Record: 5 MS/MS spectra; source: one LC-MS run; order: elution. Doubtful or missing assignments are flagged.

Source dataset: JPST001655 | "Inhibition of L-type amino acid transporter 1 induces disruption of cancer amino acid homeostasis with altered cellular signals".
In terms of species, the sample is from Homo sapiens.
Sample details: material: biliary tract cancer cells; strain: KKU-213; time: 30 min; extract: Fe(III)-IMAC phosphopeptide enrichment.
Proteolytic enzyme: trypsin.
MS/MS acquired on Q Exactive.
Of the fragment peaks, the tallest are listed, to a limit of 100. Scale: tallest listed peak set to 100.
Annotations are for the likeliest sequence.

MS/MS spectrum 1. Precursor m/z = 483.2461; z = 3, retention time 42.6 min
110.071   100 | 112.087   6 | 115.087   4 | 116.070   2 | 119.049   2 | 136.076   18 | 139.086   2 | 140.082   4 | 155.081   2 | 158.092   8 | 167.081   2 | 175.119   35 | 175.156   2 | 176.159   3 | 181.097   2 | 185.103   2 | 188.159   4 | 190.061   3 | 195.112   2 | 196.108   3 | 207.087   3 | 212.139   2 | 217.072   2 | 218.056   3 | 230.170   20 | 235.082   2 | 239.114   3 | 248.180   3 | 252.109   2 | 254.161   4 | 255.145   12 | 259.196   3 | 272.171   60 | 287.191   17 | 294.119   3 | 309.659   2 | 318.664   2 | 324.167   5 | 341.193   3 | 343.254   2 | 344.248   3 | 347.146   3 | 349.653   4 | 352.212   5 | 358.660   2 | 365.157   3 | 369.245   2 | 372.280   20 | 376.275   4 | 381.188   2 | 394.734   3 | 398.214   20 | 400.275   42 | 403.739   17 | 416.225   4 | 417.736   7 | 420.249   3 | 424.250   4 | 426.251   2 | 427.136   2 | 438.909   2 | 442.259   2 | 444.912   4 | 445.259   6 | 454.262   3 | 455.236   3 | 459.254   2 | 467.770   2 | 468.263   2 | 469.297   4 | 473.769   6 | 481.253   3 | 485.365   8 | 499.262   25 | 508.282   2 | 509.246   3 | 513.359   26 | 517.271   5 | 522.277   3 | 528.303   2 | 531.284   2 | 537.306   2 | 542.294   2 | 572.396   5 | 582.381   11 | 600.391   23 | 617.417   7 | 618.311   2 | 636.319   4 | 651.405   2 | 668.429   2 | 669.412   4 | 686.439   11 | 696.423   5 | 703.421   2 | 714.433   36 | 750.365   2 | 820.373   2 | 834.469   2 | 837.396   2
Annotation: {"175.12": "y1", "272.17": "y2", "287.19": "b1", "400.28": "b2", "513.36": "b3", "600.39": "b4", "714.43": "b5", "426.25": "b6^2", "158.09": "y1-NH3", "254.16": "y2-H2O", "255.15": "y2-NH3", "341.19": "y3-H3PO4", "398.21": "y4-H3PO4", "499.26": "y5-H3PO4", "636.32": "y6-H3PO4", "318.66": "y6-H3PO4^2", "750.37": "y7-H3PO4", "837.40": "y8-H3PO4", "582.38": "b4-H2O", "696.42": "b5-H2O", "834.47": "b6-NH3", "417.74": "b6-NH3^2", "467.77": "b7-H2O^2", "468.26": "b7-NH3^2", "259.20": "a1", "372.28": "a2", "485.37": "a3", "572.40": "a4", "686.44": "a5", "239.11": "int(HT)", "252.11": "int(NH)", "110.07": "H immonium", "112.09": "R-NH3 immonium", "230.17": "whole tag"}
Candidate: [+229.1629]-GLLSNHTGS[+79.9663]PR
Reliability: 0.90
Close rivals: [+229.1629]-GLLSNHT[+79.9663]GSPR - 0.10
Backbone bonds with an ion: 8 of 10 | Organism: Homo sapiens

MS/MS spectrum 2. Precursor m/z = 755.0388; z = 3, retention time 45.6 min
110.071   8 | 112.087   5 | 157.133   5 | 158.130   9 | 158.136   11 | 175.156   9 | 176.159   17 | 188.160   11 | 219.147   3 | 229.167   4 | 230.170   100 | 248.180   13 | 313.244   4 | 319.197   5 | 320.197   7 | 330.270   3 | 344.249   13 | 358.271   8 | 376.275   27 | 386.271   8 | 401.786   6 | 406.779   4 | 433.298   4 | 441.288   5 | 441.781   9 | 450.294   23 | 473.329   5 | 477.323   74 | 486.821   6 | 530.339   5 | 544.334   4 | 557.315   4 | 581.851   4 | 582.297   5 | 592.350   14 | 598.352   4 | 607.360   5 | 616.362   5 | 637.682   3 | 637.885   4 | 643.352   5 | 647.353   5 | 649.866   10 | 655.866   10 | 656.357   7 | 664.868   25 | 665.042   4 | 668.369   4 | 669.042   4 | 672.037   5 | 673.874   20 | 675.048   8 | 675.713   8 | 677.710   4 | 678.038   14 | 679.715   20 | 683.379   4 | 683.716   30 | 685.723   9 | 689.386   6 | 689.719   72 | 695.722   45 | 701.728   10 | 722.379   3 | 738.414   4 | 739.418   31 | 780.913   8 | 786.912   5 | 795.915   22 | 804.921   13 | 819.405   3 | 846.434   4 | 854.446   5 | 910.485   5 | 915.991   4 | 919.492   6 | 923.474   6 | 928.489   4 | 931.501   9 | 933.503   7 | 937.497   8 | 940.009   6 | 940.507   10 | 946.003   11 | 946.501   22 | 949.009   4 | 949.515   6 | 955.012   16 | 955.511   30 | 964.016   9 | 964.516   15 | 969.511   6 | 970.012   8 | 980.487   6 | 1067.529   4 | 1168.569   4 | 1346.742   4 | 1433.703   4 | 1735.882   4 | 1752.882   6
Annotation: {"376.28": "y1", "477.32": "y2", "592.35": "y3", "739.42": "y4", "854.45": "y5", "386.27": "b1", "923.47": "y6-H3PO4", "980.49": "y7-H3PO4", "1067.53": "y8-H3PO4", "1168.57": "y9-H3PO4", "406.78": "b3-H3PO4^2", "450.29": "b4-H3PO4^2", "544.33": "b6-H3PO4^2", "722.38": "precursor-H3PO4^3", "112.09": "R-NH3 immonium", "230.17": "whole tag"}
Candidate: [+229.1629]-RK[+229.1629]S[+79.9663]STSGS[+79.9663]DFDTK[+229.1629]
Reliability: 0.75
Close rivals: [+229.1629]-RK[+229.1629]SS[+79.9663]TSGS[+79.9663]DFDTK[+229.1629] - 0.20
Organism: Homo sapiens

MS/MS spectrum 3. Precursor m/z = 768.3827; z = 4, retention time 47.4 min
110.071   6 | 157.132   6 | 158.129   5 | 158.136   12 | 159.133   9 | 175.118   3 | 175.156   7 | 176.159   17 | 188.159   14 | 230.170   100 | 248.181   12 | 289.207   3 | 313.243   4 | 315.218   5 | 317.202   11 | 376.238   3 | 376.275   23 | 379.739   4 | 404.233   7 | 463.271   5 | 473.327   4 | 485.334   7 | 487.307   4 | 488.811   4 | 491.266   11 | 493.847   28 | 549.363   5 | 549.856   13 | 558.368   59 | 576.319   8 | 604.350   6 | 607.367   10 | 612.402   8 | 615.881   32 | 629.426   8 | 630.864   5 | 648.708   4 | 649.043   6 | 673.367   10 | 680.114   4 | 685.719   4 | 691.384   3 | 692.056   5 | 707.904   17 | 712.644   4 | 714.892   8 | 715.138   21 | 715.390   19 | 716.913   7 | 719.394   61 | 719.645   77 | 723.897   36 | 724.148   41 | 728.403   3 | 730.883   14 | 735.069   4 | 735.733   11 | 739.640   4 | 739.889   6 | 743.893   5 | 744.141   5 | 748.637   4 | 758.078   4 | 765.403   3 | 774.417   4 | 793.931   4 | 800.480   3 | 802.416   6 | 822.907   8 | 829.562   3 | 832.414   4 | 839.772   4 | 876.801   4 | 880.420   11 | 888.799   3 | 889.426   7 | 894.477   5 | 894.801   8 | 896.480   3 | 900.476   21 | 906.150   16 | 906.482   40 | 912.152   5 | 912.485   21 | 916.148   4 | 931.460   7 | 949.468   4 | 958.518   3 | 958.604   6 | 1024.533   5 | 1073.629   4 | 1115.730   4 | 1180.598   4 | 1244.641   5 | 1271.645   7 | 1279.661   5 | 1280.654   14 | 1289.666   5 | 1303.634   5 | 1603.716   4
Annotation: {"376.28": "y1", "629.43": "y3", "315.22": "y3^2", "493.85": "y4^2", "1115.73": "y5", "558.37": "y5^2", "615.88": "y6^2", "317.20": "b1", "404.23": "b2", "491.27": "b3", "604.35": "b4", "612.40": "y3-NH3", "485.33": "y4-NH3^2", "549.36": "y5-H2O^2", "549.86": "y5-NH3^2", "607.37": "y6-NH3^2", "707.90": "y8-H3PO4^2", "793.93": "y10-H3PO4^2", "673.37": "b5-H3PO4", "802.42": "b6-H3PO4", "931.46": "b7-H3PO4", "730.88": "b10-H3PO4^2", "289.21": "a1", "376.24": "a2", "463.27": "a3", "743.89": "precursor-H3PO4^4", "230.17": "whole tag", "744.14": "precursor-H3PO4^4+i"}
Candidate: [+229.1629]-SSSIS[+79.9663]EEK[+229.1629]GDS[+79.9663]DDEK[+229.1629]PRK[+229.1629]
Reliability: 0.99
Backbone bonds with an ion: 9 of 17 | Organism: Homo sapiens

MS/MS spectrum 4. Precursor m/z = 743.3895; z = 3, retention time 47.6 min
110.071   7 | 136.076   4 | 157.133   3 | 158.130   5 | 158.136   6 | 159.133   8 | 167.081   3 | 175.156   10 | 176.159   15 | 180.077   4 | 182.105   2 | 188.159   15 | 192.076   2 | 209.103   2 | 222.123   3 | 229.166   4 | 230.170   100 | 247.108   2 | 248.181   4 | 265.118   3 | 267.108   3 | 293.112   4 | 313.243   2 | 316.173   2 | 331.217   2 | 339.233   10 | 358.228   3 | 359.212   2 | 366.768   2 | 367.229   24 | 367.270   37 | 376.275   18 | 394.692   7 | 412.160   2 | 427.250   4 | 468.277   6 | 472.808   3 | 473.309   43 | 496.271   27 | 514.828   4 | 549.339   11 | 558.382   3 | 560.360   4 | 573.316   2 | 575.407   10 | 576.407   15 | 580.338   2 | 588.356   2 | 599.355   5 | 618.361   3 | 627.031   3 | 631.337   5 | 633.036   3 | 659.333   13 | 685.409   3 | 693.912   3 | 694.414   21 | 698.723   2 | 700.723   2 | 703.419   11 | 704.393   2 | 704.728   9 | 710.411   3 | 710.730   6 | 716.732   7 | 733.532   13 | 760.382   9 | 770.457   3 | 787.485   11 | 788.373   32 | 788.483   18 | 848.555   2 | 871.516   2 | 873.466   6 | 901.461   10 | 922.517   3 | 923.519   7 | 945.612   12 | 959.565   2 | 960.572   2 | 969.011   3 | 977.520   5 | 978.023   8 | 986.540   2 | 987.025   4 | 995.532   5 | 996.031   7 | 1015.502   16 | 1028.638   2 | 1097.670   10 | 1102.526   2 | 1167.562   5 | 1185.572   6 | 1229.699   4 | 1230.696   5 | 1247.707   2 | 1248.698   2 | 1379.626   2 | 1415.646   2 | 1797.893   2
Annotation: {"376.28": "y1", "733.53": "y2", "367.27": "y2^2", "848.56": "y3", "945.61": "y4", "473.31": "y4^2", "367.23": "b1", "496.27": "b2", "659.33": "b3", "788.37": "b4", "394.69": "b4^2", "901.46": "b5", "1015.50": "b6", "1102.53": "b7", "514.83": "y5-H3PO4^2", "1185.57": "b8-H3PO4", "339.23": "a1", "468.28": "a2", "631.34": "a3", "760.38": "a4", "873.47": "a5", "710.73": "precursor-H3PO4^3", "110.07": "H immonium", "136.08": "Y immonium", "230.17": "whole tag"}
Candidate: [+229.1629]-HEYELNST[+79.9663]PDK[+229.1629]K[+229.1629]
Reliability: 0.99
Backbone bonds with an ion: 11 of 11 | Organism: Homo sapiens

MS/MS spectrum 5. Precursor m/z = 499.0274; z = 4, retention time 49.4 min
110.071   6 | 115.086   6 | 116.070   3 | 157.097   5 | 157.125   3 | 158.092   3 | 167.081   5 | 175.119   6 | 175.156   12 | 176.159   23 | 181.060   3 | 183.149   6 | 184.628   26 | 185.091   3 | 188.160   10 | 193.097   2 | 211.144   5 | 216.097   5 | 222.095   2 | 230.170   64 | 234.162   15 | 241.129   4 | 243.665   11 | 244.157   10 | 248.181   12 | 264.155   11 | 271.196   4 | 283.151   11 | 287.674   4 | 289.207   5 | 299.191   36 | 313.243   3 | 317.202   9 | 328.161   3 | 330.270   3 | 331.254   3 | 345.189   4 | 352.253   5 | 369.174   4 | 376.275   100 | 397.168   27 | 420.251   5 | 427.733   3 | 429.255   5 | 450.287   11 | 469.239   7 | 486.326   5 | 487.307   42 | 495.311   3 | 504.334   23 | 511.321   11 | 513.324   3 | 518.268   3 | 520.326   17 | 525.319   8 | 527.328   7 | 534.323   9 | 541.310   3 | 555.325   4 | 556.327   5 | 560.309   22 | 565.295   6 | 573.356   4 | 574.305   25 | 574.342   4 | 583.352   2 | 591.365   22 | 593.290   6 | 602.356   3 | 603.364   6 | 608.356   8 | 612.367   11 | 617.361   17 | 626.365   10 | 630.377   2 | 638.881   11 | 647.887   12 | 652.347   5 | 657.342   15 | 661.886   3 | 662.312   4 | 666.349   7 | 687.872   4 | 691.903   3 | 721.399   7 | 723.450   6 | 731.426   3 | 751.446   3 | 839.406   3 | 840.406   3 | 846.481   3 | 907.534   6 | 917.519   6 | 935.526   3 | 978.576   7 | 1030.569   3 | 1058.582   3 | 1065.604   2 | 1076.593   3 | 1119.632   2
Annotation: {"376.28": "y1", "504.33": "y2", "591.37": "y3", "846.48": "y6", "397.17": "b1", "593.29": "b3", "469.24": "b6^2", "574.31": "b8^2", "666.35": "b10^2", "486.33": "y2-H2O", "487.31": "y2-NH3", "244.16": "y2-NH3^2", "573.36": "y3-H2O", "574.34": "y3-NH3", "287.67": "y3-NH3^2", "731.43": "y5-H2O", "691.90": "y11-H2O^2", "495.31": "b3-H3PO4", "662.31": "b4-H2O", "420.25": "b6-H3PO4^2", "525.32": "b8-H3PO4^2", "617.36": "b10-H3PO4^2", "657.34": "b10-H2O^2", "369.17": "a1", "565.30": "a3", "345.19": "int(STR)", "541.31": "int(PVSTR)", "230.17": "whole tag"}
Candidate: [+229.1629]-S[+79.9663]PVSTRPLPSASQK[+229.1629]
Reliability: 0.95
Backbone bonds with an ion: 8 of 13 | Organism: Homo sapiens